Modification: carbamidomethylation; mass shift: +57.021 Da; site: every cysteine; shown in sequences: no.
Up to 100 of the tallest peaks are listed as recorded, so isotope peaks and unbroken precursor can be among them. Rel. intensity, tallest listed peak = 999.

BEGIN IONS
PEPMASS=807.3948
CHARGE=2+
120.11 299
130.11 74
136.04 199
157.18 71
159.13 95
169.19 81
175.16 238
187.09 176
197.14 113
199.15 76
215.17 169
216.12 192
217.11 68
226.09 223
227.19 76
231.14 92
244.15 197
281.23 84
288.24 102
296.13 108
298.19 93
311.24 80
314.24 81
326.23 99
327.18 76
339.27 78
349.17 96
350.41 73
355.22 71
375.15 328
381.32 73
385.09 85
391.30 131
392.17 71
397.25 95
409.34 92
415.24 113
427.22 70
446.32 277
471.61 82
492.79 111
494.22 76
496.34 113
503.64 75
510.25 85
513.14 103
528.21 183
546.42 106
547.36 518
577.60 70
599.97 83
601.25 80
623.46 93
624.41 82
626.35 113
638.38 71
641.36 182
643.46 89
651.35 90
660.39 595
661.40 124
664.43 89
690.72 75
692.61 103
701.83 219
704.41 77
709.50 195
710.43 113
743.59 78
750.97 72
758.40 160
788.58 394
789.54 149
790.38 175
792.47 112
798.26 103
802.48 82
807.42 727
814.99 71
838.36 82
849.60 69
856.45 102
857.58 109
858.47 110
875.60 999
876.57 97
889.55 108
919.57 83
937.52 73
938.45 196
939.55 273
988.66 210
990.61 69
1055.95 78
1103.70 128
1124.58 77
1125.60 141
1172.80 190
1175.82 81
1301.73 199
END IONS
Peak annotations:
175.16  y1 +R
288.24  y2 +I
375.15  y3 +S
446.32  y4 +A
547.36  y5 +T
660.39  y6 +L
788.58  y7 +Q
875.60  y8 +S
988.66  y9 +L
1103.70  y10 +D
750.97  y13^2 +TES[+79.9663]
215.17  b2 +IT
626.35  b5 +ES[+79.9663]D
157.18  y1-H2O
643.46  y6-NH3
858.47  y8-NH3
1301.73  y12-H3PO4
197.14  b2-H2O
326.23  b3-H2O
494.22  b4-NH3
528.21  b5-H3PO4
641.36  b6-H3PO4
856.45  b8-H3PO4
937.52  b8-NH3
187.09  a2
758.40  precursor-H3PO4^2
661.40  y6 M+1
789.54  y7 M+1
876.57  y8 M+1
Candidate peptides:
- ITES[+79.9663]DLSQLTASIR (98%)
Modified residues: phosphorylation on S4 | Formula: C64H113N18O28P | Calculated monoisotopic mass: 1612.7709 Da | Precursor error: +2.5 ppm | Bond coverage: 12 of 13 | Precursor neutral mass: 1612.775 Da | Order not fixed by the main ion series: E3-S4

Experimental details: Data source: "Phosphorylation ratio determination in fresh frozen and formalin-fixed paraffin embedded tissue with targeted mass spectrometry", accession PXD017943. The sample was sourced from Homo sapiens. Sample details: material: fresh frozen brain tissue; clinical group: glioblastoma multiforme. Measured on Orbitrap Fusion Lumos. Fragments were measured at unit resolution, so match them within 0.5 m/z.